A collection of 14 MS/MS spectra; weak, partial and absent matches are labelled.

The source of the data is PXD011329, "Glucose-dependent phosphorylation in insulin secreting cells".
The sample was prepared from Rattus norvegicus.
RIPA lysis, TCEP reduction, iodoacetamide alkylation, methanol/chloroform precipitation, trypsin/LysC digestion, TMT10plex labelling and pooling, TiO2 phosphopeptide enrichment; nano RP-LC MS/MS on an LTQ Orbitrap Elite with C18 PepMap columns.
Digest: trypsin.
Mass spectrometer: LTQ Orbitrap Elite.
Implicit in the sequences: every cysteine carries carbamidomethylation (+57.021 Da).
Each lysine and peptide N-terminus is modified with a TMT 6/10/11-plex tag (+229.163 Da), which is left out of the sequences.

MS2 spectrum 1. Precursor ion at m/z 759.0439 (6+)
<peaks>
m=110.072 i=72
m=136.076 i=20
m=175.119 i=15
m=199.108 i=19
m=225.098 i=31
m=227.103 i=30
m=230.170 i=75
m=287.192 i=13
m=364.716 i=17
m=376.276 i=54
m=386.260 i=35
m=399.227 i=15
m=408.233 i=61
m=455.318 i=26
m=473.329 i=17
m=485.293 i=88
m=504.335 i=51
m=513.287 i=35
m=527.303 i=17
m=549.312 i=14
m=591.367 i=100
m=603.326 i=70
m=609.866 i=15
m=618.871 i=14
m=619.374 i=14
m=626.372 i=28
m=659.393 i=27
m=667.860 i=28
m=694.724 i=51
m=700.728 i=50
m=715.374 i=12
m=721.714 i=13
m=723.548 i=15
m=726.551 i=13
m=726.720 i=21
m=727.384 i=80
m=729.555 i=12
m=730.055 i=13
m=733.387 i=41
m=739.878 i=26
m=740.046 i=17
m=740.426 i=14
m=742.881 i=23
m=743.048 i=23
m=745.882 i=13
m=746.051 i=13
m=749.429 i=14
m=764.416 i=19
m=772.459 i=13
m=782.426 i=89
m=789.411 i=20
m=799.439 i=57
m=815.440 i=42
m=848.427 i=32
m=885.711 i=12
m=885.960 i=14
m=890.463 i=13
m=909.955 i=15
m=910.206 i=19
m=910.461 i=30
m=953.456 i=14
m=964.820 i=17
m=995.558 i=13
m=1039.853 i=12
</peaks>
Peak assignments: [(376.28, "y1"), (504.34, "y2"), (591.37, "y3"), (364.72, "y4++"), (408.23, "y5++"), (287.19, "b1"), (513.29, "b3"), (626.37, "b4"), (667.86, "b8++"), (399.23, "y5-H2O++"), (782.43, "b6-H3PO4"), (618.87, "b8-H3PO4++"), (485.29, "a3"), (110.07, "imm. H"), (136.08, "imm. Y"), (230.17, "intact tag"), (619.37, "b8-H3PO4++ M+1")]
Best candidate: GPELSS[+79.9663]PKPEYS[+79.9663]VIVEVRSDDDKDEDSHSQK
Probability: 15%
Also possible: GPELSS[+79.9663]PKPEYSVIVEVRS[+79.9663]DDDKDEDSHSQK, probability 15%; GPELS[+79.9663]SPKPEYS[+79.9663]VIVEVRSDDDKDEDSHSQK, probability 15%; GPELS[+79.9663]SPKPEYSVIVEVRS[+79.9663]DDDKDEDSHSQK, probability 10%; none of these, probability 45%

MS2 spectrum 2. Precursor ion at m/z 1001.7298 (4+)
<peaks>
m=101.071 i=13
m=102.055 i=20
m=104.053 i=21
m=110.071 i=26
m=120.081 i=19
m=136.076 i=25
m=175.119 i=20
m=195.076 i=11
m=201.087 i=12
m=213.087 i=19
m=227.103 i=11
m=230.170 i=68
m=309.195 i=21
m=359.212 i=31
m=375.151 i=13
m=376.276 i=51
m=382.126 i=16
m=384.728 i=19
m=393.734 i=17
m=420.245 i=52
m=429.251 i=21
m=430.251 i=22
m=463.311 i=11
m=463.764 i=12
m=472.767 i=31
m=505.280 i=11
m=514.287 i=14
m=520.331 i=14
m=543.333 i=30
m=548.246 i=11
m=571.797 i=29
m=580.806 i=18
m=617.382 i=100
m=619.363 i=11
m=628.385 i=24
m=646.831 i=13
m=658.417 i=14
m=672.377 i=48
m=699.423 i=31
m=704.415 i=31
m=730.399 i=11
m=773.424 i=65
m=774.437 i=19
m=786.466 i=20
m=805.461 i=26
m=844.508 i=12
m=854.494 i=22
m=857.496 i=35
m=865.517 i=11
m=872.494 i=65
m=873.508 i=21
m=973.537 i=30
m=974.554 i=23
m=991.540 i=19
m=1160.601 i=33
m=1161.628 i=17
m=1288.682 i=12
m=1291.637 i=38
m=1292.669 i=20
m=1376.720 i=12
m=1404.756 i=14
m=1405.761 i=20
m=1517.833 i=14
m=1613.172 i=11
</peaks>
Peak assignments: [(376.28, "y1"), (463.31, "y2"), (520.33, "y3"), (617.38, "y4"), (309.20, "y4++"), (704.42, "y5"), (805.46, "y6"), (628.39, "b4"), (699.42, "b5"), (786.47, "b6"), (857.50, "b7"), (1160.60, "b10"), (1291.64, "b11"), (375.15, "internal ASTD"), (102.06, "imm. E"), (104.05, "imm. M"), (230.17, "intact tag")]
Best candidate: SPTIASASTDMIITAENDPDSALSIS[+79.9663]DGETSPGSK
Probability: 35%
Also possible: SPTIASASTDMIITAENDPDSALS[+79.9663]ISDGETSPGSK, probability 25%; SPTIASASTDMIITAENDPDS[+79.9663]ALSISDGETSPGSK, probability 20%; SPTIASASTDMIIT[+79.9663]AENDPDSALSISDGETSPGSK, probability 10%

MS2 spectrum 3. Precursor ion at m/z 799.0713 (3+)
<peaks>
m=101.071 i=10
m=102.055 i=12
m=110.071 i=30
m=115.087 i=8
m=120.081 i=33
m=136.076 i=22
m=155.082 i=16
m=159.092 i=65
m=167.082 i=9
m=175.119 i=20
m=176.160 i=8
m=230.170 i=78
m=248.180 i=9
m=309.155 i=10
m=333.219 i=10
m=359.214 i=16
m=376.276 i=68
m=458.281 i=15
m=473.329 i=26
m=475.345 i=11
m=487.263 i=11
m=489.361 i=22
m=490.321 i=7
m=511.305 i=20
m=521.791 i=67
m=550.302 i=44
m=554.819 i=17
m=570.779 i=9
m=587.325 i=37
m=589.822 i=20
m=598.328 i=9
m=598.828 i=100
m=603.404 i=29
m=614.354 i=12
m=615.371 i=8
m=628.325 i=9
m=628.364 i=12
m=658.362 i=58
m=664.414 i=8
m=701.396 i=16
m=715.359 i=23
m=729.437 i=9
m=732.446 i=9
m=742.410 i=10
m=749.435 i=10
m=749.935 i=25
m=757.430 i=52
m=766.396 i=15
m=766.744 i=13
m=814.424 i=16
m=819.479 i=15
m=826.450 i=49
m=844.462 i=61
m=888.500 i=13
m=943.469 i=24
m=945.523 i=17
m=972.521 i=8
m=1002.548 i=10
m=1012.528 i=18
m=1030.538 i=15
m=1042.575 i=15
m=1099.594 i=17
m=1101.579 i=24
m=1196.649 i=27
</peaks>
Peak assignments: [(376.28, "y1"), (489.36, "y2"), (603.40, "y3"), (732.45, "y4"), (819.48, "y5"), (570.78, "y8++"), (359.21, "b1"), (458.28, "b2"), (587.33, "b3"), (658.36, "b4"), (757.43, "b5"), (844.46, "b6"), (1030.54, "b7"), (1101.58, "b8"), (888.50, "y6-H3PO4"), (945.52, "y7-H3PO4"), (1042.58, "y8-H3PO4"), (521.79, "y8-H3PO4++"), (1099.59, "y9-H3PO4"), (550.30, "y9-H3PO4++"), (1196.65, "y10-H3PO4"), (598.83, "y10-H3PO4++"), (826.45, "b6-H2O"), (1012.53, "b7-H2O"), (729.44, "a5"), (1002.55, "a7"), (155.08, "internal PG"), (309.16, "internal PGPG"), (102.06, "imm. E"), (159.09, "imm. W"), (230.17, "intact tag")]
Best candidate: EVEAVSWAPGPGS[+79.9663]SENLK
Probability: 95%
Backbone bonds with an ion: 14 of 17
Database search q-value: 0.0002
Protein match: Sosondowah ankyrin repeat domain family member C (Sowahc, A0A8I5ZZT6)
Organism: Rattus norvegicus
Residues whose order the peaks leave open: P9-G10, P11-S13

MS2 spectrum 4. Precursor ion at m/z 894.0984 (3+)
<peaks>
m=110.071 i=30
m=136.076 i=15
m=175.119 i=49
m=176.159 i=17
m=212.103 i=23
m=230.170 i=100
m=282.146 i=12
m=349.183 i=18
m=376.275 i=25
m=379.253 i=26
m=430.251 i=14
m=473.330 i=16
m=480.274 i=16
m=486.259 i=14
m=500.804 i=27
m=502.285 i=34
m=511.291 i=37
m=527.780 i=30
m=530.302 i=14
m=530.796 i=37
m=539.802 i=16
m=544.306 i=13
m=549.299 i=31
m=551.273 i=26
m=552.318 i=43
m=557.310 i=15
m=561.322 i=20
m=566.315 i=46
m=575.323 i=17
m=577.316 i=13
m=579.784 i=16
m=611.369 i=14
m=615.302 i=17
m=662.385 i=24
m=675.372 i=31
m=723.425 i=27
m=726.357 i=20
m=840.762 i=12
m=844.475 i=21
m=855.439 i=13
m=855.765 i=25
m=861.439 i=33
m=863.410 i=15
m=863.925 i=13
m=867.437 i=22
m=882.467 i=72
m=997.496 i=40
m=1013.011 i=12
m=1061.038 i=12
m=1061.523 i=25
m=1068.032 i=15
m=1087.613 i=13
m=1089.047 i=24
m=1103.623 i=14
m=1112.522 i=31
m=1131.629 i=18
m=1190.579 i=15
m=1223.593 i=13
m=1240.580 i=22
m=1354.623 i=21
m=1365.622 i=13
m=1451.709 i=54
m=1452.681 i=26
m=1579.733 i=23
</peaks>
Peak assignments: [(175.12, "y1"), (349.18, "y3"), (549.30, "y5"), (662.39, "y6"), (882.47, "y8"), (997.50, "y9"), (1112.52, "y10"), (1240.58, "y11"), (1354.62, "y12"), (1579.73, "y15"), (551.27, "b5++"), (579.78, "b6++"), (615.30, "b7++"), (379.25, "b3-H3PO4++"), (502.29, "b5-H3PO4++"), (530.80, "b6-H3PO4++"), (1131.63, "b7-H3PO4"), (566.32, "b7-H3PO4++"), (861.44, "precursor-H3PO4+++"), (136.08, "imm. Y"), (230.17, "intact tag")]
Best candidate: KTS[+79.9663]MDGAPNQDDGYLSLSSR
Probability: 80%
Also possible: KT[+79.9663]SMDGAPNQDDGYLSLSSR, probability 15%
Protein match: Neuron navigator 2 (Nav2, A0ABK0KW69)
Organism: Rattus norvegicus

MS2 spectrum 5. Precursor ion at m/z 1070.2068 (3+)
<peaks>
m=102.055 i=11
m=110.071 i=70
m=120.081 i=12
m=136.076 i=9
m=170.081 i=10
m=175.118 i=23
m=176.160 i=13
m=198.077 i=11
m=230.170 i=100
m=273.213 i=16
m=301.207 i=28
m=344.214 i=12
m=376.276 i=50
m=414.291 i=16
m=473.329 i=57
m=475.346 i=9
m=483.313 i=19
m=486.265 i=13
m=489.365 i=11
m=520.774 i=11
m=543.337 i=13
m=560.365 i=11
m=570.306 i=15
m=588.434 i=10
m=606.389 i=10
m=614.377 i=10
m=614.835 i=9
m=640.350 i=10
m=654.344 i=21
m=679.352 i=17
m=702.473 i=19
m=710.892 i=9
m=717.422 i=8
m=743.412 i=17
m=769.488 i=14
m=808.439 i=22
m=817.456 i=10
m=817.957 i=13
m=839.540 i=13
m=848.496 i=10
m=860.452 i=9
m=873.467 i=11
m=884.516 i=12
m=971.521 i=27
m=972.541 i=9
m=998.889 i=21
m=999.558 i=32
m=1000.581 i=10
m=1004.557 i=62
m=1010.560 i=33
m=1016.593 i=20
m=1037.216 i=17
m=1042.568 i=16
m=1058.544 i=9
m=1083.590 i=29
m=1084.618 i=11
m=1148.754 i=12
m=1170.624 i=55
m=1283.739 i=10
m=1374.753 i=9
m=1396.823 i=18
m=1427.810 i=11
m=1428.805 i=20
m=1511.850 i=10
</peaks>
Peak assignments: [(376.28, "y1"), (473.33, "y2"), (301.21, "b1"), (414.29, "b2"), (543.34, "b3"), (614.38, "b4"), (743.41, "b5"), (971.52, "b7"), (1042.57, "b8"), (1170.62, "b9"), (654.34, "b10++"), (710.89, "b11++"), (769.49, "y5-H3PO4"), (884.52, "y6-H3PO4"), (860.45, "b14-H2O++"), (273.21, "a1"), (102.06, "imm. E"), (110.07, "imm. H"), (120.08, "imm. F"), (230.17, "intact tag")]
Best candidate: ALEAELDAQHLSETFDNIDNLS[+79.9663]PK
Probability: 85%
Also possible: ALEAELDAQHLS[+79.9663]ETFDNIDNLSPK, probability 10%
Backbone bonds with an ion: 12 of 23
Protein match: Adenomatous polyposis coli protein (Apc, P70478)
Organism: Rattus norvegicus
Residues whose order the peaks leave open: L6-D7, S12-S22

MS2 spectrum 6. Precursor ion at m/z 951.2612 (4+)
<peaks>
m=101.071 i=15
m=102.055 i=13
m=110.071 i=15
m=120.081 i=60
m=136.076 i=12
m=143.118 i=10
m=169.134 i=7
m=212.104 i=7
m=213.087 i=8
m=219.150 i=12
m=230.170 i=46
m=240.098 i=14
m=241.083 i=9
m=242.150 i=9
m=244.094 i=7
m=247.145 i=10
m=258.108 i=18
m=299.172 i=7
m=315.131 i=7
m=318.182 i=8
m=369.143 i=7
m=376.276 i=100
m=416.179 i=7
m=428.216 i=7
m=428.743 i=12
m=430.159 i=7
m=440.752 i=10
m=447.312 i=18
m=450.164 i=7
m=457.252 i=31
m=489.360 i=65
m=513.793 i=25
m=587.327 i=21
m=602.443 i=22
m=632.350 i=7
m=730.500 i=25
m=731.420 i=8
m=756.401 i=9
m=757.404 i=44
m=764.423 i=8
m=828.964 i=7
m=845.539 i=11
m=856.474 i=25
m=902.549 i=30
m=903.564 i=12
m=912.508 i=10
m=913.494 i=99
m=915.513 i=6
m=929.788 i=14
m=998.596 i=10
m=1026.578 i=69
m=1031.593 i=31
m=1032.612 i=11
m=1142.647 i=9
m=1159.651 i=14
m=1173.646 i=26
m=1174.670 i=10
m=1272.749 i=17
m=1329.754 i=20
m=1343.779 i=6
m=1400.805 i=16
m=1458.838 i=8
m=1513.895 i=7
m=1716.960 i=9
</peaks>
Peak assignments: [(376.28, "y1"), (489.36, "y2"), (602.44, "y3"), (730.50, "y4"), (902.55, "y6"), (1031.59, "y7"), (1159.65, "y8"), (1329.75, "y10"), (757.40, "b6"), (856.47, "b7"), (913.49, "b8"), (1026.58, "b9"), (1173.65, "b10"), (219.15, "internal FV-CO"), (240.10, "internal QE-H2O"), (242.15, "internal IQ"), (244.09, "internal DQ"), (247.15, "internal FV"), (258.11, "internal QE"), (299.17, "internal GIQ"), (315.13, "internal QEG"), (318.18, "internal GIF"), (416.18, "internal QEGT"), (428.22, "internal GIQE"), (430.16, "internal QEGD"), (101.07, "imm. Q"), (102.06, "imm. E"), (120.08, "imm. F"), (230.17, "intact tag")]
Best candidate: LAGGNDVGIFVAGIQEGTSAEQEGLQEGDQILK
Probability: 90%
Backbone bonds with an ion: 13 of 32
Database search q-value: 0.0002
Residues whose order the peaks leave open: L1-D6, V11-E23, G24-L25, G28-D29

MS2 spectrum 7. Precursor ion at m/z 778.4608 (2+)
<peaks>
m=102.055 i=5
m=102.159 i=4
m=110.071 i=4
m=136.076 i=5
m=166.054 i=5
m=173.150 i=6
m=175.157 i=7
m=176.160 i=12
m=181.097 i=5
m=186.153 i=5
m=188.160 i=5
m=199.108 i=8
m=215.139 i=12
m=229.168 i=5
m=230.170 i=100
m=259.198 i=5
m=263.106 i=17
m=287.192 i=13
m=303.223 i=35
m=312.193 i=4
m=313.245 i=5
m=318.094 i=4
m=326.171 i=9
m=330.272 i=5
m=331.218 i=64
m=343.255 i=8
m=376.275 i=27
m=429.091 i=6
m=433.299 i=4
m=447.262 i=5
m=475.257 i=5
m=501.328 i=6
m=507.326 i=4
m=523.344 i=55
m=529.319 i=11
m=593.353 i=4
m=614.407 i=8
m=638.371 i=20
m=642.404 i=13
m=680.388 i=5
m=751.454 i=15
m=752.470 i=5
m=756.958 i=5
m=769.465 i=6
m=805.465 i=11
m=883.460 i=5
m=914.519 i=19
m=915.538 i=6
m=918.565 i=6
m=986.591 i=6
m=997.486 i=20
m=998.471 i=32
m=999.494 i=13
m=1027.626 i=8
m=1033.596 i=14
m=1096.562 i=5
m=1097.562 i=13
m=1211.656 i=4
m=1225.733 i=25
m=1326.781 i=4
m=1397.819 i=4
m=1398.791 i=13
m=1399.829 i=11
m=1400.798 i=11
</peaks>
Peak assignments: [(376.28, "y1"), (523.34, "y2"), (638.37, "y3"), (751.45, "y4"), (914.52, "y5"), (331.22, "b1"), (529.32, "b3"), (642.40, "b4"), (805.47, "b5"), (303.22, "a1"), (501.33, "a3"), (614.41, "a4"), (312.19, "internal PTL"), (475.26, "internal PTLY"), (136.08, "imm. Y"), (230.17, "intact tag")]
Best candidate: TPTLYLDFK
Probability: 99%
Backbone bonds with an ion: 7 of 8
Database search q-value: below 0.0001
Protein match: Pirin (Pir, Q5M827)
Organism: Rattus norvegicus
Residues whose order the peaks leave open: P2-T3

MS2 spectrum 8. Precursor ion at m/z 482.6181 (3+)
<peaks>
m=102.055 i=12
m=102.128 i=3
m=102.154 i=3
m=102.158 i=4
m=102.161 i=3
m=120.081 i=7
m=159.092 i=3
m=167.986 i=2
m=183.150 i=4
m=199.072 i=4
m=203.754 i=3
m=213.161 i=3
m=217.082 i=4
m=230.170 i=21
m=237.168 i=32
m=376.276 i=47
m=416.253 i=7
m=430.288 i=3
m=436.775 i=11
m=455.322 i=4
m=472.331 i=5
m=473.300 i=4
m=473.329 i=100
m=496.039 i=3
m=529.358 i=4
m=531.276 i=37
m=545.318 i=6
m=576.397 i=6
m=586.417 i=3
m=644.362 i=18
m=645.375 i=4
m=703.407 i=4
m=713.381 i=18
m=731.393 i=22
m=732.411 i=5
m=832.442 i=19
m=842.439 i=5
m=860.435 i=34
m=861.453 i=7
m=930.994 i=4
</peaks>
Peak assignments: [(376.28, "y1"), (473.33, "y2"), (237.17, "y2++"), (586.42, "y3"), (416.25, "b1"), (531.28, "b2"), (644.36, "b3"), (731.39, "b4"), (860.44, "b5"), (713.38, "b4-H2O"), (832.44, "a5"), (199.07, "internal SE-H2O"), (217.08, "internal SE"), (102.06, "imm. E"), (159.09, "imm. W"), (230.17, "intact tag")]
Best candidate: WDLSELPK
Probability: 99%
Backbone bonds with an ion: 7 of 7
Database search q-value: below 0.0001
Protein match: RNA helicase (Ddx17, A6HSS3)
Organism: Rattus norvegicus
Residues whose order the peaks leave open: none

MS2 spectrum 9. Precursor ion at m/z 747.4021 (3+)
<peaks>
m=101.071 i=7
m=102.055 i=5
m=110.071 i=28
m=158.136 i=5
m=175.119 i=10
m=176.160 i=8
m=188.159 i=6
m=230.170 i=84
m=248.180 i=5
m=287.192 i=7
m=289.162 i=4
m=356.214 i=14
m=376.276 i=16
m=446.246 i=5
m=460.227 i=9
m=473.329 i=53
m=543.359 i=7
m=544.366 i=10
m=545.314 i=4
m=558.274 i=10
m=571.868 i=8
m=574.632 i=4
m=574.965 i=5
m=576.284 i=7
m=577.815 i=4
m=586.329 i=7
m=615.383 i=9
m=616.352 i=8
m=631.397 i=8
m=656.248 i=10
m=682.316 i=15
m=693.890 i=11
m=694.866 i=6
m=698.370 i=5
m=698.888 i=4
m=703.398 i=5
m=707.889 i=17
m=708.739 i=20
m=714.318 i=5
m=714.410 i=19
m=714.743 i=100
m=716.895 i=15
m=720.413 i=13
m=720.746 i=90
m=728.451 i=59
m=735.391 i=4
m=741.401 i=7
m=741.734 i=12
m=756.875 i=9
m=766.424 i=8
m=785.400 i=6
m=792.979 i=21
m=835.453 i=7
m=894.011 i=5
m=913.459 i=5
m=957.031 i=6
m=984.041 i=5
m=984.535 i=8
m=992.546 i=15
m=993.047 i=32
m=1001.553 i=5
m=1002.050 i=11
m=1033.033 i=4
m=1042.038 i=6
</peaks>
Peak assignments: [(376.28, "y1"), (473.33, "y2"), (544.37, "y3"), (631.40, "y4"), (728.45, "y5"), (543.36, "y6++"), (571.87, "y7++"), (615.38, "y8++"), (792.98, "y12++"), (894.01, "y14++"), (287.19, "b1"), (656.25, "b4"), (756.88, "b11++"), (356.21, "b2-H3PO4"), (558.27, "b4-H3PO4"), (785.40, "b7-H3PO4"), (913.46, "b8-H3PO4"), (707.89, "b11-H3PO4++"), (835.45, "b14-H3PO4++"), (714.74, "precursor-H3PO4+++"), (741.40, "precursor-H2O+++"), (741.73, "precursor-NH3+++"), (101.07, "imm. Q"), (230.17, "intact tag")]
Best candidate: GS[+79.9663]SDGGLQSGKPSAPK
Probability: 95%
Backbone bonds with an ion: 11 of 15
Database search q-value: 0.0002
Protein match: Proline-, glutamic acid- and leucine-rich protein 1 (Pelp1, Q56B11)
Organism: Rattus norvegicus
Residues whose order the peaks leave open: S3-D4, G5-Q8

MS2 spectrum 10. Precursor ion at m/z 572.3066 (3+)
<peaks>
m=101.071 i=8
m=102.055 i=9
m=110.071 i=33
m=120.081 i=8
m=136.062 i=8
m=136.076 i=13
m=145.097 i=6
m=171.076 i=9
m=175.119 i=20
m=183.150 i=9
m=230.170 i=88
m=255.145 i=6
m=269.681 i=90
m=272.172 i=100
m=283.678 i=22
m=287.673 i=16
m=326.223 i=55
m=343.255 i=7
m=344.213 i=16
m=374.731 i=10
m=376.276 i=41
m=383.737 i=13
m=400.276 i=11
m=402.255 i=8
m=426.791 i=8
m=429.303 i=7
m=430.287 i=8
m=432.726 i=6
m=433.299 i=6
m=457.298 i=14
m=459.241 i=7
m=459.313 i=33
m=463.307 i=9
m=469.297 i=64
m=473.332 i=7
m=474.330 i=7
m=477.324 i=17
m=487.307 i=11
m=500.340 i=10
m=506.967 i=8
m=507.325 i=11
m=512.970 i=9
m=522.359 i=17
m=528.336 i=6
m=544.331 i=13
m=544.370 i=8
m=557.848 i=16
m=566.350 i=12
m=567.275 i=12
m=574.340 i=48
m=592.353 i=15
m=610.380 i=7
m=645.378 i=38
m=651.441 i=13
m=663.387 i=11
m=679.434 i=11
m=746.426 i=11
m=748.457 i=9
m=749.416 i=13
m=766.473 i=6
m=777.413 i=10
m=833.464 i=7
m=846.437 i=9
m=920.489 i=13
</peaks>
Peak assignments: [(376.28, "y1"), (477.32, "y2"), (592.35, "y3"), (663.39, "y4"), (400.28, "b2"), (567.28, "b3"), (777.41, "b5"), (459.31, "y2-H2O"), (574.34, "y3-H2O"), (287.67, "y3-H2O++"), (645.38, "y4-H2O"), (746.43, "y5-H2O"), (833.46, "y6-H2O"), (920.49, "y7-H2O"), (469.30, "b3-H3PO4"), (566.35, "b4-H3PO4"), (679.43, "b5-H3PO4"), (766.47, "b6-H3PO4"), (846.44, "b6-H2O"), (749.42, "a5"), (230.17, "intact tag")]
Best candidate: GLS[+79.9663]PLSSTADTK
Probability: 99%
Backbone bonds with an ion: 7 of 11
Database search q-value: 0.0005
Protein match: Apoptotic chromatin condensation inducer in the nucleus (Acin1, E9PST5)
Organism: Rattus norvegicus
Residues whose order the peaks leave open: G1-L2, P4-L5, S6-T8

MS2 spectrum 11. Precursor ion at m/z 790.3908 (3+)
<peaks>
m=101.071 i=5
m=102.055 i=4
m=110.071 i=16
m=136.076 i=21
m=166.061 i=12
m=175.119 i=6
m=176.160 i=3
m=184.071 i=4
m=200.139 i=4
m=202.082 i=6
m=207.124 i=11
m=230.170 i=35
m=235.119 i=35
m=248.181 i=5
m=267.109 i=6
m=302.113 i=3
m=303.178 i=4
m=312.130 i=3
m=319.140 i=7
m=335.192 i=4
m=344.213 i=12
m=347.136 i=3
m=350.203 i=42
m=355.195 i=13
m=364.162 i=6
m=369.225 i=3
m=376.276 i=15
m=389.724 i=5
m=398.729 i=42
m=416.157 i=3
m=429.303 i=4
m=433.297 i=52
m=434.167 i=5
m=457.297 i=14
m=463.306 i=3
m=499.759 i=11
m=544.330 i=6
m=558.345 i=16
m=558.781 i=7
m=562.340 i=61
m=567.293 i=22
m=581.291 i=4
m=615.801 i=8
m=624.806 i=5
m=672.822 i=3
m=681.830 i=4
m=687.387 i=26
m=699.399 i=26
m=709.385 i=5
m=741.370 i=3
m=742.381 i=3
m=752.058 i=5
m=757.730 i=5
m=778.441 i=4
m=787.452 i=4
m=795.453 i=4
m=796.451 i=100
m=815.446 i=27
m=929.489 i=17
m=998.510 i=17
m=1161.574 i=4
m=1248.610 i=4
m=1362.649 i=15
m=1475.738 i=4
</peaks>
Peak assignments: [(376.28, "y1"), (433.30, "y2"), (562.34, "y3"), (699.40, "y4"), (350.20, "y4++"), (796.45, "y5"), (398.73, "y5++"), (344.21, "b1"), (457.30, "b2"), (558.35, "b3"), (687.39, "b4"), (815.45, "b5"), (929.49, "b6"), (544.33, "y3-H2O"), (778.44, "y5-H2O"), (389.72, "y5-H2O++"), (998.51, "b7-H3PO4"), (1161.57, "b8-H3PO4"), (1248.61, "b9-H3PO4"), (1362.65, "b10-H3PO4"), (1475.74, "b11-H3PO4"), (429.30, "a2"), (787.45, "a5"), (757.73, "precursor-H3PO4+++"), (184.07, "internal SN-H2O"), (202.08, "internal SN"), (207.12, "internal PH-CO"), (235.12, "internal PH"), (267.11, "internal HE"), (364.16, "internal PHE"), (101.07, "imm. Q"), (102.06, "imm. E"), (110.07, "imm. H"), (136.08, "imm. Y"), (230.17, "intact tag")]
Best candidate: NLTEQNS[+79.9663]YSNIPHEGK
Probability: 95%
Backbone bonds with an ion: 11 of 15
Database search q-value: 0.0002
Residues whose order the peaks leave open: S7-I11

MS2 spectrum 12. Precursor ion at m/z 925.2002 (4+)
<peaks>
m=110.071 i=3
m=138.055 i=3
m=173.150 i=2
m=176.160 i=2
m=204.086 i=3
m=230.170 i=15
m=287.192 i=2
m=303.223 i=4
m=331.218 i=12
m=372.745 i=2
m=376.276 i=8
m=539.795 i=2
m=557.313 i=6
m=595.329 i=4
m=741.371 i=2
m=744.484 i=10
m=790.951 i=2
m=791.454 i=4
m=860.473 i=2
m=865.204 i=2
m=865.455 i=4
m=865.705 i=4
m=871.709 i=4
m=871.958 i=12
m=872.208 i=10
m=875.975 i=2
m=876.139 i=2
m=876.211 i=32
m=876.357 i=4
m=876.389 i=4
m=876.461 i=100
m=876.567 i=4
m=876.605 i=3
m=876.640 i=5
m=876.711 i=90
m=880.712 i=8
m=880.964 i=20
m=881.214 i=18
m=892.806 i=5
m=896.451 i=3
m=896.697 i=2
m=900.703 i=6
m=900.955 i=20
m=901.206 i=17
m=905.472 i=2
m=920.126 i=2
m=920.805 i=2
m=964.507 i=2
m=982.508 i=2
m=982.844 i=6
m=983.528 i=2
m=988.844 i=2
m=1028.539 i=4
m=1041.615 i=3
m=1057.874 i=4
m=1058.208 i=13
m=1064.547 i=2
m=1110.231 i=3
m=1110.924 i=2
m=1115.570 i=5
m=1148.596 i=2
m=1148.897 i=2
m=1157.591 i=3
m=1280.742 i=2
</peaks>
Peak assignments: [(376.28, "y1"), (744.48, "y5"), (372.75, "y5++"), (1041.62, "y8"), (1280.74, "y11"), (790.95, "y14++"), (964.51, "y17++"), (1028.54, "y19++"), (331.22, "b1"), (557.31, "b3"), (287.19, "y3-NH3++"), (303.22, "a1"), (900.70, "precursor-H3PO4++++"), (230.17, "intact tag"), (791.45, "y14++ M+1"), (900.96, "precursor-H3PO4++++ M+1"), (901.21, "precursor-H3PO4++++ M+2")]
Best candidate: TPEPLS[+79.9663]RAGS[+79.9663]QEGASMEGSRPAAPAEPGTLK
Probability: 80%
Also possible: none of these, probability 20%

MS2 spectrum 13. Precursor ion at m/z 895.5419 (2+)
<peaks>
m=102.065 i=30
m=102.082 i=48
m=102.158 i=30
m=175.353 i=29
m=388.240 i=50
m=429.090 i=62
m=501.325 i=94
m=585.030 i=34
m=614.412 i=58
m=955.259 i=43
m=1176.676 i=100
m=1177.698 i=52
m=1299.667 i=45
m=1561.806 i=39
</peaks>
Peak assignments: [(1176.68, "y10"), (388.24, "b2"), (501.33, "b3"), (614.41, "b4")]
Best candidate: SALLPNPLELQLPR
Probability: 60%
Also possible: none of these, probability 40%

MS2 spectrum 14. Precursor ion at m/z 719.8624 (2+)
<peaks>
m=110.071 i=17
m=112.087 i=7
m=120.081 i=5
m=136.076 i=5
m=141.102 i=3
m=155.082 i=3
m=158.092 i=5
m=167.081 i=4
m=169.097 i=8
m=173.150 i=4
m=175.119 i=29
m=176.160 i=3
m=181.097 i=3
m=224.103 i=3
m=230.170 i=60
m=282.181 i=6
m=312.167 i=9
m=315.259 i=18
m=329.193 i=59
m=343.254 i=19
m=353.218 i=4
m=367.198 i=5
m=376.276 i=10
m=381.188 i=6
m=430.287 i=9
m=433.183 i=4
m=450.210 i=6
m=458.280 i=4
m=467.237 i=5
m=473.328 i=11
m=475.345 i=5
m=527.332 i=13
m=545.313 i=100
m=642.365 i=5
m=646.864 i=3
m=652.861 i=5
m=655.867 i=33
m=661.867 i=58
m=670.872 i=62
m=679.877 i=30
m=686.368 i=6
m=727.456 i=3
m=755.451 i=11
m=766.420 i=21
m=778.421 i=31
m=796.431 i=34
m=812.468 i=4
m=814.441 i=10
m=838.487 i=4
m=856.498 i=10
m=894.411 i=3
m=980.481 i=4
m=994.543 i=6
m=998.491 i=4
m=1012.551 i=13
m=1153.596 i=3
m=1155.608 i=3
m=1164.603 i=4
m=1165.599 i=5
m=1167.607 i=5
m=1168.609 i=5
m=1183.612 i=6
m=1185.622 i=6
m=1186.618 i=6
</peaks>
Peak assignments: [(175.12, "y1"), (329.19, "y3"), (894.41, "y8"), (343.25, "b1"), (430.29, "b2"), (545.31, "b3"), (642.37, "b4"), (755.45, "b5"), (856.50, "b6"), (158.09, "y1-NH3"), (312.17, "y3-NH3"), (796.43, "y8-H3PO4"), (998.49, "y10-H3PO4"), (838.49, "b6-H2O"), (1012.55, "b8-H3PO4"), (315.26, "a1"), (727.46, "a5"), (670.87, "precursor-H3PO4++"), (155.08, "internal PG"), (112.09, "imm. R-NH3"), (230.17, "intact tag")]
Best candidate: ISDPLTSS[+79.9663]PGR
Probability: 95%
Backbone bonds with an ion: 8 of 10
Residues whose order the peaks leave open: S7-S8, P9-G10